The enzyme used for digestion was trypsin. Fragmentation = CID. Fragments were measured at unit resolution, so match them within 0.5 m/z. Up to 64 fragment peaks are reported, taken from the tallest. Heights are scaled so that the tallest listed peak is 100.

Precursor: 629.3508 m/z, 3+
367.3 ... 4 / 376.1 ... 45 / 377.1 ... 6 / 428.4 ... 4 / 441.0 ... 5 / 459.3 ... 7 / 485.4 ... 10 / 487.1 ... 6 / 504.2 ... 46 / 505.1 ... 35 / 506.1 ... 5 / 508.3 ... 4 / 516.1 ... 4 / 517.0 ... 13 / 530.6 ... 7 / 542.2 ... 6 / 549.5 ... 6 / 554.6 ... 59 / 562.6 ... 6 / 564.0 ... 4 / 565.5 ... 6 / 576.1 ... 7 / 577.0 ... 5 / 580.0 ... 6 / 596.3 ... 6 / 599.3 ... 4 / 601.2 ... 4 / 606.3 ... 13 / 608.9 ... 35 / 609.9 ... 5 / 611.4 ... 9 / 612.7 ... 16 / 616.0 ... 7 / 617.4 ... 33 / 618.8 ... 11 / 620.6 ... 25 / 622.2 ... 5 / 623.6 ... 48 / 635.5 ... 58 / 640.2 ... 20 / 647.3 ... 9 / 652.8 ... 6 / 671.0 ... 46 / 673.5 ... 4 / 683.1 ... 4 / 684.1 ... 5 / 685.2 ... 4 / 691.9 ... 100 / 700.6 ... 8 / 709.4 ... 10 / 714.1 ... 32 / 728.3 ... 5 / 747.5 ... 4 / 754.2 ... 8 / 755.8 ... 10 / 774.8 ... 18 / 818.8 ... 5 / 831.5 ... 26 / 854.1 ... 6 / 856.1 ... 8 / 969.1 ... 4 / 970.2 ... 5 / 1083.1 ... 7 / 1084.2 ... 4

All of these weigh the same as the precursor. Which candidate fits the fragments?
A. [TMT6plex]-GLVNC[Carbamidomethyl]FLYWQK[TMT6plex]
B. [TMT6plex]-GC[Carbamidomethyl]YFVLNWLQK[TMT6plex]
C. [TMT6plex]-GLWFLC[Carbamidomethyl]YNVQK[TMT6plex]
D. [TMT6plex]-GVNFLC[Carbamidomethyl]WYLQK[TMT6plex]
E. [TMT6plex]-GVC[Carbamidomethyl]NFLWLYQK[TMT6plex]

[TMT6plex]-GC[Carbamidomethyl]YFVLNWLQK[TMT6plex], listed as B.

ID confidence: 99%
Assignments:
691.9	b(9) 2+
635.5	b(8) 2+
623.6	parent-H2O 3+
504.2	y(2)
376.1	y(1)
617.4	y(3)
485.4	b(6) 2+
755.8	b(10) 2+
459.3	y(5) 2+
565.5	y(7) 2+
377.1	y(1) M+1
599.3	y(3)-H2O